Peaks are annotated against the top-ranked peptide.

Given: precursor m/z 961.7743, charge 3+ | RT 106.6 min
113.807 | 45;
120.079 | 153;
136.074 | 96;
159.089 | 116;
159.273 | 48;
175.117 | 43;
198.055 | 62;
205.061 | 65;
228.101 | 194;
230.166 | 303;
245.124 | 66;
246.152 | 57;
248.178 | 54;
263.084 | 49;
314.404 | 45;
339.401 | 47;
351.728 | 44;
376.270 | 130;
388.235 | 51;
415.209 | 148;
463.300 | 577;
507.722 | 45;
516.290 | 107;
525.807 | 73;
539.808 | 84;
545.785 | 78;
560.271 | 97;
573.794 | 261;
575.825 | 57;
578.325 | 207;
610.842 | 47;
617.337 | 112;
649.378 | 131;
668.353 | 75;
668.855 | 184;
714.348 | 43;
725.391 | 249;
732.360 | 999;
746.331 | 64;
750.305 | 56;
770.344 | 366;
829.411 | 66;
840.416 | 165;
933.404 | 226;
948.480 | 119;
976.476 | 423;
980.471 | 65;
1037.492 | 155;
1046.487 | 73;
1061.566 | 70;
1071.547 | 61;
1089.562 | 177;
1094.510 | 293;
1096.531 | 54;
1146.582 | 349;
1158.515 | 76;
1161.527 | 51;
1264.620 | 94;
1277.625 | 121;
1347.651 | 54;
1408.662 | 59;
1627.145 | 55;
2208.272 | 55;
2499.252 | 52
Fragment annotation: F immonium 120.079 | internal-M[Oxidation]G 205.061 | whole tag 230.166 | internal-PF 245.124 | internal-MM 263.084 | y1 376.270 | b2 388.235 | y2 463.300 | b3 516.290 | y3 578.325 | b4 617.337 | b5-18 714.348 | y4 725.391 | b5 732.360 | b6 829.411 | y5 840.416 | a7 948.480 | b7 976.476 | y7-64 980.471 | y8-64 1037.492 | a8 1061.566 | b8-18 1071.547 | b8 1089.562 | y9-64 1094.510 | b9 1146.582 | y9 1158.515 | y11-64 1264.620 | b10 1277.625 | b11 1408.662
Possible sequences:
#1 [TMT6plex]-TGQTDPFLGMMM[Oxidation]GLGGGM[Oxidation]DFDSK[TMT6plex] (prob. 0.90)
#2 [TMT6plex]-TGQTDPFLGMM[Oxidation]MGLGGGM[Oxidation]DFDSK[TMT6plex] (prob. 0.05)
Modifications: a TMT 6/10/11-plex tag on the N-terminus, oxidation on M12, oxidation on M18 and a TMT 6/10/11-plex tag on K23; Precursor error: -12.3 ppm; Matched intensity: 63%; Cleavages seen: 16 of 22; Source protein: NAD-dependent protein deacetylase sirtuin-2 (Sirt2, Q8VDQ8); Residues the ladder does not order: T1-G2, M12-L14, G15-M18

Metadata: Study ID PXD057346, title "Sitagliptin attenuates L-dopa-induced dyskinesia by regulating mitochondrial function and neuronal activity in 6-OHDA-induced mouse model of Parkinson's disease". The sample material stems from Mus musculus. Cleavage enzyme: trypsin. Mass spectrometer: Orbitrap Exploris 240. Fragmentation method: HCD.